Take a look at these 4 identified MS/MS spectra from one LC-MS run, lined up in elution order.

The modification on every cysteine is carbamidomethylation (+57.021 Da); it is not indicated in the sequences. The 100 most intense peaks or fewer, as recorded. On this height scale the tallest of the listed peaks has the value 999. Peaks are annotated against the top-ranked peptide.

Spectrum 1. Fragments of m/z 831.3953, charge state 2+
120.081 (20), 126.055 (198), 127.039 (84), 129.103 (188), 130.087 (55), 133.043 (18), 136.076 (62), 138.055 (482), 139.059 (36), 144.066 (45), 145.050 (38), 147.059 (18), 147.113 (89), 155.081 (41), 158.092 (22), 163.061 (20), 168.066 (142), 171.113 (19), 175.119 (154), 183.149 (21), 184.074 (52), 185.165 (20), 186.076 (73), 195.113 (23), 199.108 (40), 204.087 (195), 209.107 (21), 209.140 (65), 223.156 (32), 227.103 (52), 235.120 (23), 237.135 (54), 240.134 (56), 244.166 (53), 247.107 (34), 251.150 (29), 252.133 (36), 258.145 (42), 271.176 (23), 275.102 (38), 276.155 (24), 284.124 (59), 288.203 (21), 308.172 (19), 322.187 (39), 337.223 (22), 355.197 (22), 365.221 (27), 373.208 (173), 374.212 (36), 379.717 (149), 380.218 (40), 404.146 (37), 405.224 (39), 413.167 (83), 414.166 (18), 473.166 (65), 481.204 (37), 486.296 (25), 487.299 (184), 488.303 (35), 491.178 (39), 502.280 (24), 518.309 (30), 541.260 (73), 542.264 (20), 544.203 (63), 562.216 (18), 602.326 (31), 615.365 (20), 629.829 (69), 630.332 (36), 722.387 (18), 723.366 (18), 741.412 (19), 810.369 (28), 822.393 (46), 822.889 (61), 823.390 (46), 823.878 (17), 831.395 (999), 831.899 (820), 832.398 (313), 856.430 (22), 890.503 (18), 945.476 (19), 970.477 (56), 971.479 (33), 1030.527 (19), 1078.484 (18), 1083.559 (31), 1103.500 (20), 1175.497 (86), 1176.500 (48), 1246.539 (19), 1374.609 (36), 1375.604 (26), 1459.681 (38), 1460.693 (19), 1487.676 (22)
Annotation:
mz,ion
175.119,y1 +R
288.203,y2 +I
487.299,y4 +AQ
602.326,y5 +D
629.829,y11++
275.102,b2 +(pyro)-QY
404.146,b3 +E
491.178,b4 +S
562.216,b5 +A
1175.497,b10
1246.539,b11 +A
1487.676,b13 +QI
158.092,y1-NH3
271.176,y2-NH3
856.430,y7-NH3
970.477,y8-NH3
1083.559,y9-NH3
473.166,b4-H2O
544.203,b5-H2O
247.107,a2
1459.681,a13
822.393,p-H2O++
822.889,p-NH3++
831.395,p++
136.076,immonium Y
488.303,y4 M+1
630.332,y11++ M+1
823.390,p-NH3++ M+1
831.899,p++ M+1
832.398,p++ M+2
971.479,y8-NH3 M+1
1176.500,b10 M+1
1460.693,a13 M+1
Call: (pyro)-QYESALNDRDAQIR (prob. 99%)
Precursor error: -2.7 ppm
Source protein: Intermediate filament tail domain protein (M513_03707, A0A085NGU4)
Organism: Trichuris suis
Precursor neutral mass: 1660.776 Da

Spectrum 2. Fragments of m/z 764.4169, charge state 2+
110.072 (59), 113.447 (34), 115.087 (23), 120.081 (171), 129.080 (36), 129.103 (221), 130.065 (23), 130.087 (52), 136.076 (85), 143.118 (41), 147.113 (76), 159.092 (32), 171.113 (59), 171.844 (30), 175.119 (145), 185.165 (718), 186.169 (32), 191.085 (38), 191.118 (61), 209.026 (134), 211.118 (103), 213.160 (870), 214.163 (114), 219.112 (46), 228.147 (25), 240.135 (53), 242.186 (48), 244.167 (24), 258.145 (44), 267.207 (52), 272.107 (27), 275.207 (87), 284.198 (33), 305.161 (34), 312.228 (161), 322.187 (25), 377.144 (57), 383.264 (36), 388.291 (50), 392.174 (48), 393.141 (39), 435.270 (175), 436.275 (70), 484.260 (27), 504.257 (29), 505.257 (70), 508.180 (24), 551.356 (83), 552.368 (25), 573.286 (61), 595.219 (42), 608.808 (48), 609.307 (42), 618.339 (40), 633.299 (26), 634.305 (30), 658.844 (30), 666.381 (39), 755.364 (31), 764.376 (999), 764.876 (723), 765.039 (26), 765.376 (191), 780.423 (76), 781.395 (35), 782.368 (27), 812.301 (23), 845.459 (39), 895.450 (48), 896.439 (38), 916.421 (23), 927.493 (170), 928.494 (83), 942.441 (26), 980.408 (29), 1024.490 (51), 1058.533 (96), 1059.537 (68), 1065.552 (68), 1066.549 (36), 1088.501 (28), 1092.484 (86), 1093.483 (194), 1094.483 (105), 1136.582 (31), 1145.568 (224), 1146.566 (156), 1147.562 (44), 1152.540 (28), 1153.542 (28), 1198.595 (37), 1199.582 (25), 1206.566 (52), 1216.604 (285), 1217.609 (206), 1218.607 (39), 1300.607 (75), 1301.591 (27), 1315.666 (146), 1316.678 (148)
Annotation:
mz,ion
147.113,y1 +K
275.207,y2 +K
388.291,y3 +L
551.356,y4 +Y
666.381,y5 +D
780.423,y6 +N
927.493,y7 +F
1058.533,y8 +M
1145.568,y9 +S
573.286,y9++
1216.604,y10 +A
608.808,y10++
1315.666,y11 +V
213.160,b2 +VL
312.228,b3 +V
383.264,b4 +A
129.103,y1-H2O
130.087,y1-NH3
1198.595,y10-H2O
1199.582,y10-NH3
185.165,a2
143.118,internal-VA-CO
171.113,internal-VA
240.135,internal-VAS-H2O
242.186,internal-LK
258.145,internal-VAS
284.198,internal-LVA
377.144,internal-FND
393.141,internal-NDY
120.081,immonium F
136.076,immonium Y
186.169,a2 M+1
214.163,b2 M+1
609.307,y10++ M+1
928.494,y7 M+1
1059.537,y8 M+1
1146.566,y9 M+1
1147.562,y9 M+2
1217.609,y10 M+1
1218.607,y10 M+2
1316.678,y11 M+1
Call: VLVASMFNDYLKK (prob. 99%)
Precursor error: +1.7 ppm
Source protein: Protein disulfide-isomerase (M513_06612, A0A085N2H7)
Organism: Trichuris suis
Precursor neutral mass: 1526.819 Da

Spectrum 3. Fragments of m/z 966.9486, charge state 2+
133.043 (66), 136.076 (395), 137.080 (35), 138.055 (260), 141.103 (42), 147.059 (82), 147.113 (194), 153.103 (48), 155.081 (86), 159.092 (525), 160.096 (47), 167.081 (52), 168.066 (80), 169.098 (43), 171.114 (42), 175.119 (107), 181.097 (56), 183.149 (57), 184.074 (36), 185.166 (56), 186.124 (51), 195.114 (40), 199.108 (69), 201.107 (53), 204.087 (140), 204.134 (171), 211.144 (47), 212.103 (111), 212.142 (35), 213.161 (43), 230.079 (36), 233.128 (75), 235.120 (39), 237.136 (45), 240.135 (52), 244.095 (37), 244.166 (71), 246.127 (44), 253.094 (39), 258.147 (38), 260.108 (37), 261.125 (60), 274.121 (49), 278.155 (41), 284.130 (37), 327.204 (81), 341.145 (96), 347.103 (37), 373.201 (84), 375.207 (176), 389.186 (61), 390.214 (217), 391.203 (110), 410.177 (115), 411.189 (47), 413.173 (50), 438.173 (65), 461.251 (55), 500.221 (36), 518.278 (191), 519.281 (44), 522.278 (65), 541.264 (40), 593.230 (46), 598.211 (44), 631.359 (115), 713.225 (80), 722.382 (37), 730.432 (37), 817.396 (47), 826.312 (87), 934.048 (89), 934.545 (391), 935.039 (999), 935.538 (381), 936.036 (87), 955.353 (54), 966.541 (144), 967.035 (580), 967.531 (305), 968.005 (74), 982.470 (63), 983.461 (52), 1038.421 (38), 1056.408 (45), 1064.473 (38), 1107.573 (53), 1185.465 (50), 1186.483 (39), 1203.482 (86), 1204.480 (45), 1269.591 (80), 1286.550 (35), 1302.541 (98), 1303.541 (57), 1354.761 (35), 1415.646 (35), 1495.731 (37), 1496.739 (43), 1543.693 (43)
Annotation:
mz,ion
147.113,y1 +K
204.134,y2 +G
390.214,y3 +W
461.251,y4 +A
518.278,y5 +G
631.359,y6 +I
730.432,y7 +V
1107.573,y10 +ETF
1495.731,y13 +CDI
438.173,b4
598.211,b5 +C
713.225,b6 +D
826.312,b7 +I
955.353,b8 +E
1056.408,b9 +T
1203.482,b10 +F
1302.541,b11 +V
1415.646,b12 +I
1543.693,b14 +GA
186.124,y2-H2O
1185.465,b10-H2O
593.230,b10-H2O++
410.177,a4
133.043,immonium C(cam)
159.092,immonium W
160.096,immonium W M+1
519.281,y5 M+1
1204.480,b10 M+1
1303.541,b11 M+1
1496.739,y13 M+1
Call: GENHCDIETFVIGAWGK (prob. 99%)
Precursor error: -0.5 ppm
Precursor neutral mass: 1931.883 Da

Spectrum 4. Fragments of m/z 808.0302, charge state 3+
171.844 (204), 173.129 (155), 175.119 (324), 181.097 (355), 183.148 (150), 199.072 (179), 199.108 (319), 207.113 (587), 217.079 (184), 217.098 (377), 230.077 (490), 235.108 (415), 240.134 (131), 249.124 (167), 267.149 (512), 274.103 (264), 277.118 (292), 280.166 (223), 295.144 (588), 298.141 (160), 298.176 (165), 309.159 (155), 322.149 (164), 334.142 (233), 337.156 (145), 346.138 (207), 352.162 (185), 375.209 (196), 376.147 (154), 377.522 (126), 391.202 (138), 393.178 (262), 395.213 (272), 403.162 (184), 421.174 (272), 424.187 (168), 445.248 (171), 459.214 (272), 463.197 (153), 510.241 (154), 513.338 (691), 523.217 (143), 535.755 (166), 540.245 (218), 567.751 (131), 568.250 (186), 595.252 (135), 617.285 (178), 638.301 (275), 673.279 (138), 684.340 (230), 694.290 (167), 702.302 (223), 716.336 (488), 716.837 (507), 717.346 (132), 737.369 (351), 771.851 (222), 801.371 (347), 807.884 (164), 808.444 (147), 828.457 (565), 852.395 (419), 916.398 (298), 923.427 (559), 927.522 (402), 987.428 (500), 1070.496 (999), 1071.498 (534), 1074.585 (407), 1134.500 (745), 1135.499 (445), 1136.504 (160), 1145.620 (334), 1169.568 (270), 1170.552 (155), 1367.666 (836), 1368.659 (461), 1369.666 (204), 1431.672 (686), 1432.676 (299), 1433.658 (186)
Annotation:
mz,ion
175.119,y1 +R
322.149,y2 +M(ox)
459.214,y3 +H
702.302,y5 +QD
801.371,y6 +V
916.398,y7 +D
987.428,y8 +A
1134.500,y9 +F
567.751,y9++
617.285,y10++ +V
1431.672,y12 +PT
716.336,y12++
235.108,b2 +FS
421.174,b4 +EG
568.250,b5 +F
395.213,y3-CH4SO
510.241,y4-CH4SO
638.301,y5-CH4SO
737.369,y6-CH4SO
852.395,y7-CH4SO
1070.496,y9-CH4SO
535.755,y9-CH4SO++
1169.568,y10-CH4SO
1367.666,y12-CH4SO
684.340,y12-CH4SO++
771.851,y13-H2O++
217.098,b2-H2O
346.138,b3-H2O
403.162,b4-H2O
207.113,a2
393.178,a4
540.245,a5
274.103,internal-SEG
280.166,internal-PTV-H2O
298.176,internal-PTV
334.142,internal-EGF
424.187,internal-FFE
445.248,internal-PTVF
716.837,y12++ M+1
1071.498,y9-CH4SO M+1
1135.499,y9 M+1
1136.504,y9 M+2
1368.659,y12-CH4SO M+1
1369.666,y12-CH4SO M+2
1432.676,y12 M+1
Call: FSEGFFFEPTVFADVQDHM(ox)R (prob. 99%)
Precursor error: -2.0 ppm
Source protein: Aldehyde dehydrogenase domain-containing protein (M514_00083, A0A085NU01)
Organism: Trichuris suis
Precursor neutral mass: 2421.069 Da

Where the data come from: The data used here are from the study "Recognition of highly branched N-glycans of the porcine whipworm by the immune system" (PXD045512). Origin (species): Trichuris suis. enzyme=trypsin. Spectra were acquired on Q Exactive.